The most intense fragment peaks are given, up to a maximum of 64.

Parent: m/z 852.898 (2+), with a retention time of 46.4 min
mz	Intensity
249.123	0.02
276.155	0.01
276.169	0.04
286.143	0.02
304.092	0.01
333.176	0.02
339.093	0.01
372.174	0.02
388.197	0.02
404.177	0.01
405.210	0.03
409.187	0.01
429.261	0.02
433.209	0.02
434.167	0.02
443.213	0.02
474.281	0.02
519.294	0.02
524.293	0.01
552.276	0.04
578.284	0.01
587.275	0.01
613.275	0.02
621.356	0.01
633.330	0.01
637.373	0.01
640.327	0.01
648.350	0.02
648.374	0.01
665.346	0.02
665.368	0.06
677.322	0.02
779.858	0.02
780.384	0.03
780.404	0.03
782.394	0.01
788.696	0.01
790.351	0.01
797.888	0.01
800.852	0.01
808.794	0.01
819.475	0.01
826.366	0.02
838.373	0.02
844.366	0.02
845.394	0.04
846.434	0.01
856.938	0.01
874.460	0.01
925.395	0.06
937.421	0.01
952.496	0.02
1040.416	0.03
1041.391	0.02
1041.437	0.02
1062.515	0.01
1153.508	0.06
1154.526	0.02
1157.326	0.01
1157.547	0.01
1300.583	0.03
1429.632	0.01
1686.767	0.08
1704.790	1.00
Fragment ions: y8+ (838.373), y9+ +S (925.395), y10+ +D (1040.416), y13+ +EFI (1429.632), b2+ +FK (276.169), b3+ +E (405.210), b4+ +F (552.276), b5+ +I (665.368), b6+ +D (780.384), b10+ (1153.508), b11+ +F (1300.583), b14++ +SGN (779.858), b5-NH3+ (648.350), p-NH3++ (844.366)
Putative peptide: FKEFIDSGNDFSGNK
Confidence in the match: 99%
Mods: none
Chemical formula: C76H109N19O26
Theoretical neutral mass: 1703.7791 Da
Explained intensity: 20%
Bond coverage: 9 of 14
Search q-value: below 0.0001
Source protein: TonB-dependent receptor (Fjoh_0423, A5FMW0)
Residues: 566-580
Precursor neutral mass: 1703.781 Da

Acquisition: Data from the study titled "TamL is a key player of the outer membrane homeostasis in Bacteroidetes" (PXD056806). Sample species: Flavobacterium johnsoniae. Recorded for this sample: medium: CYE medium. Proteins were proteolysed with trypsin. Analysis was carried out on timsTOF Pro.